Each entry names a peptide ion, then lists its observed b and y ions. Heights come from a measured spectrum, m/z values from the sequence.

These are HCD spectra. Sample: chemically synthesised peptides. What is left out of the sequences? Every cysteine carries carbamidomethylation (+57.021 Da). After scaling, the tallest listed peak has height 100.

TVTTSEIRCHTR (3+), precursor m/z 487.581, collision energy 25
201.123 11 b2
421.724 1 y6^2
529.762 3 y8^2
580.285 8 y9^2
630.809 100 y10^2
680.344 2 y11^2

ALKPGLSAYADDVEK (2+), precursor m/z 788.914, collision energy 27
147.113 4 y1
185.128 2 b2
276.155 4 y2
313.223 6 b3
375.224 4 y3
410.276 2 b4
490.251 5 y4
580.382 3 b6
605.278 2 y5
632.806 13 y12^2
667.414 1 b7
676.315 3 y6
696.854 39 y13^2
753.396 1 y14^2
839.378 4 y7
910.415 4 y8
997.447 9 y9
1087.578 3 b11
1110.531 2 y10
1167.553 5 y11
1202.605 3 b12
1264.606 100 y12
1301.674 2 b13
1392.701 1 y13
1430.716 3 b14

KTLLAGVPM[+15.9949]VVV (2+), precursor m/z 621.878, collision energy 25
118.086 2 y1
217.155 35 y2
316.223 2 y3
343.234 3 b3
390.753 6 b8^2
456.318 11 b4
464.270 82 b9^2
513.804 100 b10^2
527.355 14 b5
560.311 47 y5
563.339 35 b11^2
584.377 3 b6
659.380 1 y6
683.445 60 b7
716.401 1 y7
787.438 2 y8
927.533 27 b9
1026.602 45 b10
1125.670 3 b11

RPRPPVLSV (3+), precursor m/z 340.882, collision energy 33
118.086 72 y1
205.118 39 y2
205.635 4 b3^2
254.161 37 b2
302.688 25 b5^2
352.222 100 b6^2
408.764 59 b7^2
410.262 8 b3
417.271 2 y4
452.280 20 b8^2
604.368 6 b5
703.436 24 b6
816.520 14 b7